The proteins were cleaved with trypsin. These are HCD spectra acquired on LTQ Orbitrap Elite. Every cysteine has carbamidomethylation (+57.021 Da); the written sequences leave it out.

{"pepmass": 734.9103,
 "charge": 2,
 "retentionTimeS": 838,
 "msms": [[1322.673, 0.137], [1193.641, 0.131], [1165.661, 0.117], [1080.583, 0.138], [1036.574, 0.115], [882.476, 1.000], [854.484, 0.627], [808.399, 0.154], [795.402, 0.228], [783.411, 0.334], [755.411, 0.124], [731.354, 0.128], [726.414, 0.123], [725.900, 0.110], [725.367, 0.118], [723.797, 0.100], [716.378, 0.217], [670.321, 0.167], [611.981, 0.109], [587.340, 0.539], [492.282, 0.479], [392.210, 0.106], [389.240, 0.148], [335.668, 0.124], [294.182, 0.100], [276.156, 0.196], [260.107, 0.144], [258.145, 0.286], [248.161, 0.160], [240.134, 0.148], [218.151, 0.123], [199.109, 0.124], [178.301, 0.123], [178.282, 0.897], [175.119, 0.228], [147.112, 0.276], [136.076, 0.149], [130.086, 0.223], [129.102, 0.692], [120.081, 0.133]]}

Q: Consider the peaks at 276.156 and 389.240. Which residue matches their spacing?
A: Between the peaks lies a gap of 113.084, matching leucine or isoleucine (L/I), for which the residue mass is 113.084.

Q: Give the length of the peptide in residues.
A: Peptide length = 12 residues.

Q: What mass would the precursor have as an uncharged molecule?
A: 1467.806 Da, from (m/z − 1.00728) × 2.

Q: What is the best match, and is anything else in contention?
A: {"RQQEQLVPTLEK": "very strong, 99%"}

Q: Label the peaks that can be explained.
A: 129.102 = y1-18, 130.086 = y1-17, 147.112 = y1, 258.145 = y2-18, 276.156 = y2, 389.240 = y3, 392.210 = b6^2, 587.340 = y5, 670.321 = b5, 725.900 = precursor-18^2, 755.411 = a6, 783.411 = b6, 854.484 = a7, 882.476 = b7, 1080.583 = b9

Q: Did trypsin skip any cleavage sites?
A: 1 skipped, after R1.

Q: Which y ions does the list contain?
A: y1, y2, y3 and y5.

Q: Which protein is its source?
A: Fatty acid synthase (Fasn, P19096), residues 1106 to 1117.